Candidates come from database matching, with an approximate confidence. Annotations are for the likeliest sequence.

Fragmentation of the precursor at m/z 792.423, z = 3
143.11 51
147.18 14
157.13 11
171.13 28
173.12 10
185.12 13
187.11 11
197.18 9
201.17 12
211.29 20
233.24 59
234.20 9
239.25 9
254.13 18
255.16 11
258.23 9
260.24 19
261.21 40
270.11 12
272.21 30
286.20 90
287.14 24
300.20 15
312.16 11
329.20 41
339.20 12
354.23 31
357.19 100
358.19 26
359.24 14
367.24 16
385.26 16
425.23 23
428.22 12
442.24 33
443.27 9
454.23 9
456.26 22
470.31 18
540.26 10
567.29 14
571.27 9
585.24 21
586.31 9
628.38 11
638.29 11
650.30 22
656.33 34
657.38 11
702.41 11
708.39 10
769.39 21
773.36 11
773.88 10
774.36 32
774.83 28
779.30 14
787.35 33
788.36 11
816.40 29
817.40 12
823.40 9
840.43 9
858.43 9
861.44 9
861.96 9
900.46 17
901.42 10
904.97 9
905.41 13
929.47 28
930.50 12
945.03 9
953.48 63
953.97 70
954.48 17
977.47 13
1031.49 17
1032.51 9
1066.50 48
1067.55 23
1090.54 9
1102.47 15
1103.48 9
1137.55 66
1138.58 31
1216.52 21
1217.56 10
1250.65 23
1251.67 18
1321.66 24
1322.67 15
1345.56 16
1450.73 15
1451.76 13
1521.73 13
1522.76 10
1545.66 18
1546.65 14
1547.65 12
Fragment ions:
  147.18 y1 +K
  260.24 y2 +L
  359.24 y3 +V
  702.41 y6 +NND
  816.40 y7 +N
  929.47 y8 +L
  1066.50 y9 +H
  1137.55 y10 +A
  1250.65 y11 +I
  1321.66 y12 +A
  1450.73 y13 +E
  1521.73 y14 +A
  861.96 y16^2 +SL
  905.41 y17^2 +S
  953.97 y18^2 +P
  171.13 b2 +GI
  286.20 b3 +D
  357.19 b4 +A
  470.31 b5 +L
  567.29 b6 +P
  456.26 y4-18
  571.27 y5-17
  143.11 a2
  442.24 a5
  358.19 b4+i
  817.40 y7+i
  930.50 y8+i
  1067.55 y9+i
  1138.58 y10+i
  1251.67 y11+i
  1322.67 y12+i
  1451.76 y13+i
  1522.76 y14+i
Leading candidate: GIDALPSSLAEAIAHLNNNDVLK [99%]
Mods: none; Calculated monoisotopic mass: 2374.2492 Da; Matched intensity: 45%; Organism: Trichodesmium erythraeum; Observed mass: 2374.247 Da; Stretches of unproven order: G1-I2, S8-L9, N18-D20

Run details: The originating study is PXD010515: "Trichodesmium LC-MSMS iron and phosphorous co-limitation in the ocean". The material is from Trichodesmium erythraeum IMS101. Conditions of this sample: strain: IMS101. Proteins were cut into peptides with trypsin. The experiment used Orbitrap Fusion as its mass spectrometer. Fragment masses are of low resolution, good to about 0.5 m/z.